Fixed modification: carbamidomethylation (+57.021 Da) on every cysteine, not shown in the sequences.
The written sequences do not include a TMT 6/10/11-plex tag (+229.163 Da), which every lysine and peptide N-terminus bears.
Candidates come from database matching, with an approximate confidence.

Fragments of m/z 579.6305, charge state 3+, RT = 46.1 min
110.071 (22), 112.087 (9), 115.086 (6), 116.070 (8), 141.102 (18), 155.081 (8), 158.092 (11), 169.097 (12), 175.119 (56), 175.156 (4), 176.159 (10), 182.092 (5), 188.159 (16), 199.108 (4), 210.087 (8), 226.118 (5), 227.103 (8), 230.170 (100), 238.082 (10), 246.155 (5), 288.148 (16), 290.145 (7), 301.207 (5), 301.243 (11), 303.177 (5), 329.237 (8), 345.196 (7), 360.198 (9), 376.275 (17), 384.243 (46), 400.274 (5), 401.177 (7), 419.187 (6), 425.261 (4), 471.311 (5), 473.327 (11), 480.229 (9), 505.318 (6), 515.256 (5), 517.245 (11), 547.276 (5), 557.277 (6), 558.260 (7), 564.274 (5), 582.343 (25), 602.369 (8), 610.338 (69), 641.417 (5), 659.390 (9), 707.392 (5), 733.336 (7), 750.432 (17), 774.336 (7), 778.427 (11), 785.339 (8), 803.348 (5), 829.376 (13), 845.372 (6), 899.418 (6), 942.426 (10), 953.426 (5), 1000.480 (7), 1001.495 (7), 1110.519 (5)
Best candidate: PGPEPAPATDERDR (very high)
Modified residues: only the fixed ones
Calculated monoisotopic mass: 1735.8692 Da
Mass error: +0.3 ppm
Matched intensity: 56%
Protein match: Plectin (PLEC, Q15149)
Observed mass: 1735.870 Da
Fragment ions: {"imm. R-NH3": 112.087, "y_1-NH3": 158.092, "y_1": 175.119, "cleaved tag": 230.170, "y_4(2+)": 288.148, "y_2": 290.145, "b_2": 384.243, "int DER": 401.177, "y_8(2+)": 480.229, "y_4-H2O": 557.277, "y_4-NH3": 558.260, "y_10(2+)": 564.274, "a_4": 582.343, "b_4": 610.338, "b_5": 707.392, "a_6": 750.432, "y_6-NH3": 774.336, "b_6": 778.427, "y_7-NH3": 845.372, "y_8-NH3": 942.426, "y_10-NH3": 1110.519}

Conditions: Sample from Homo sapiens. The digestion used trypsin. The data come from Q Exactive.